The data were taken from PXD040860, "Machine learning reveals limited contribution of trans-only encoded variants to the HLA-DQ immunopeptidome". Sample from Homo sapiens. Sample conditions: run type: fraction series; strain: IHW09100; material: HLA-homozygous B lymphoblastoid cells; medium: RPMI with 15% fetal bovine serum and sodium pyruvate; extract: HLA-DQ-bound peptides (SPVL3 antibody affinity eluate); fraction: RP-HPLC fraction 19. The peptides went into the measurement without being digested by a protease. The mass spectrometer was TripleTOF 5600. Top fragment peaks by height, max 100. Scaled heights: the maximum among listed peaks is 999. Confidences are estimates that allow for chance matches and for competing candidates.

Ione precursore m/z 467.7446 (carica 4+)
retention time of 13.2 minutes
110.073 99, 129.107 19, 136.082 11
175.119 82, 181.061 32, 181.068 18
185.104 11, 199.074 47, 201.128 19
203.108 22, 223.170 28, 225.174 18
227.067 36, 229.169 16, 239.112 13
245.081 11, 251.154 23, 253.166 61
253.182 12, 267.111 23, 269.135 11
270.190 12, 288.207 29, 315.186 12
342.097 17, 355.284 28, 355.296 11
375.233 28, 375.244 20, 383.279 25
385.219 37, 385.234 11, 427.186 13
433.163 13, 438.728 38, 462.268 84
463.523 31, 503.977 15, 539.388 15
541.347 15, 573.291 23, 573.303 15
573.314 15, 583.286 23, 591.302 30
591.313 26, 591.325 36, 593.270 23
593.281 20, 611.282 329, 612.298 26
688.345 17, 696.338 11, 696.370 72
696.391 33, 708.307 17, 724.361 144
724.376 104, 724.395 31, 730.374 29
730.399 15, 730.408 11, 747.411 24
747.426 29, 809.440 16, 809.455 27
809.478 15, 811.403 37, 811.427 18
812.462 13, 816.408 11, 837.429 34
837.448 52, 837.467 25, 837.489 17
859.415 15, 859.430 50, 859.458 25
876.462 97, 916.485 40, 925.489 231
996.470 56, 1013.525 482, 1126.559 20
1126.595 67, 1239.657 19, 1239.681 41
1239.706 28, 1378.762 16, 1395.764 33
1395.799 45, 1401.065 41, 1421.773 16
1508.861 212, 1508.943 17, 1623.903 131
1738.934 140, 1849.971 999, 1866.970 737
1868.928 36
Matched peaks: 175.12 y1, 288.21 y2, 375.23 y3, 462.27 y4, 591.31 y5, 747.41 y6, 876.46 y7, 438.73 y7²⁺, 1013.53 y8, 1126.60 y9, 1239.68 y10, 1395.80 y11, 1508.86 y12, 1623.90 y13, 812.46 y13²⁺, 1738.93 y14, 245.08 b2, 270.19 y2-H2O, 573.30 y5-H2O, 730.37 y6-NH3, 859.43 y7-NH3, 996.47 y8-NH3, 1378.76 y11-NH3, 227.07 b2-H2O, 342.10 b3-H2O, 611.28 b5-H2O, 724.36 b6-H2O, 837.45 b7-H2O, 383.28 int(LRL), 385.22 int(DLR), 110.07 imm. H
Candidates, best first:
1) EDDLRLIHERESSIR [almost certain]
PTMs: none | Elemental formula: C77H130N26O28 | Mass error: -2.9 ppm | Share of listed intensity explained: 41% | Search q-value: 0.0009 | Protein: Syntaxin-7 (STX7, O15400) | Organism: Homo sapiens | Residues the ladder does not order: none